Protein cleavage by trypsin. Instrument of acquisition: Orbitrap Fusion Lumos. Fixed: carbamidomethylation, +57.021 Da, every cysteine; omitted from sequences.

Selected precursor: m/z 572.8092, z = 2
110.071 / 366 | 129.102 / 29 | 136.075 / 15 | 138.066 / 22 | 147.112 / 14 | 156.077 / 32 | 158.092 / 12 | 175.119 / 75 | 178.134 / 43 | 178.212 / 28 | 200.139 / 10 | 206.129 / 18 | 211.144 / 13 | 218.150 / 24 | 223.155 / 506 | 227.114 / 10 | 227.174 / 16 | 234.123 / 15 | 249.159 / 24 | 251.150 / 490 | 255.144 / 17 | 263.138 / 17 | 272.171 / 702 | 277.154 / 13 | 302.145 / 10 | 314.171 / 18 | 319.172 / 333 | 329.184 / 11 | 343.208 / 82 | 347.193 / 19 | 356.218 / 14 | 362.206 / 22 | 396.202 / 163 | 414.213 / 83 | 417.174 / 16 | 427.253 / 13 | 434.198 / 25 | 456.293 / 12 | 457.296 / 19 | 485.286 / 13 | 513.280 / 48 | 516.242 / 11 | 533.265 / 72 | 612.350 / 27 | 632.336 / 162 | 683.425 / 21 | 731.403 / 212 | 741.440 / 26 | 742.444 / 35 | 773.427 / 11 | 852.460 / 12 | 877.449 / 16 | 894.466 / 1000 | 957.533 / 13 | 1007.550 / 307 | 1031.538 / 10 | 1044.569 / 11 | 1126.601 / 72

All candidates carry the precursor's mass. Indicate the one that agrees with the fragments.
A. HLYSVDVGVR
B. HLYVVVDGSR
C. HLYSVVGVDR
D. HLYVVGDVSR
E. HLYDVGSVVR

B, sequence HLYVVVDGSR. Ion matches (b and y): 6 for A, 12 for B, 6 for C, 10 for D and 6 for E.

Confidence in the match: very high, 99%
Labelled peaks: 110.071 [H immonium], 136.075 [Y immonium], 158.092 [y1-NH3], 175.119 [y1], 223.155 [a2], 249.159 [internal-LY-CO], 251.150 [b2], 263.138 [internal-YV], 277.154 [internal-LY], 302.145 [y3-NH3], 314.171 [internal-VVD], 319.172 [y3], 362.206 [internal-YVV], 396.202 [b3-H2O], 414.213 [b3], 417.174 [y4-NH3], 434.198 [y4], 485.286 [a4], 513.280 [b4], 516.242 [y5-NH3], 533.265 [y5], 612.350 [b5], 632.336 [y6], 731.403 [y7], 894.466 [y8], 1007.550 [y9]